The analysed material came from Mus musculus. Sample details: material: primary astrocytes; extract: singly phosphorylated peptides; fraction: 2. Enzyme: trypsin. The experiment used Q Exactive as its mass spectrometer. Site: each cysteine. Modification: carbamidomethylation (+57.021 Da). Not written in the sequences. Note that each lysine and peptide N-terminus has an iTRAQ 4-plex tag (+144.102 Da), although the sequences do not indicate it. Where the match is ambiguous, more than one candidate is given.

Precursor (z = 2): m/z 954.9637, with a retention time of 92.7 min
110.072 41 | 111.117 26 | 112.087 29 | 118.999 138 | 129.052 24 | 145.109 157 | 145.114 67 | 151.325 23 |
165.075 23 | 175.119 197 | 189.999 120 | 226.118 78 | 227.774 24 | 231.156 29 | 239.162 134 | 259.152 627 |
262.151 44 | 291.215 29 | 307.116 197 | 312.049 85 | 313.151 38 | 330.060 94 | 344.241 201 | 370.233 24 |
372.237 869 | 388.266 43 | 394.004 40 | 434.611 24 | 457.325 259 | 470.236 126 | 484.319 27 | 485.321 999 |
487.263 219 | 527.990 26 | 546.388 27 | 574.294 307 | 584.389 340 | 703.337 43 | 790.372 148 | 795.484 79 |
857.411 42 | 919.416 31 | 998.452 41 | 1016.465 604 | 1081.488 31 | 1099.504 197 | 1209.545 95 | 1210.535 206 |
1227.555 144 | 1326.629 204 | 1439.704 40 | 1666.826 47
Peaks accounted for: 175.119: y1 +R | 262.151: y2 +S | 487.263: y4 +PQ | 574.294: y5 +S | 703.337: y6 +E | 790.372: y7 +S | 919.416: y8 +E | 1016.465: y9 +P | 259.152: b1 +N | 372.237: b2 +I | 485.321: b3 +L | 584.389: b4 +V | 470.236: y4-NH3 | 998.452: y9-H2O | 1099.504: y10-H3PO4 | 1227.555: y11-H3PO4 | 1326.629: y12-H3PO4 | 1439.704: y13-H3PO4 | 795.484: b6-H3PO4 | 231.156: a1 | 344.241: a2 | 457.325: a3 | 226.118: int(PQ) | 313.151: int(SPQ) | 112.087: immonium R-NH3 | 145.109: cleaved tag
Candidate: NILVQT[Phospho]PESESPQSR (confidence 0.99)
Molecular formula: C74[13C]3H130N22[15N]O31P
Precursor mass error: +0.9 ppm
Matched intensity: 78%
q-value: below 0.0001
Neutral mass: 1907.913 Da
Order not fixed by the main ion series: Q5-T6, P12-Q13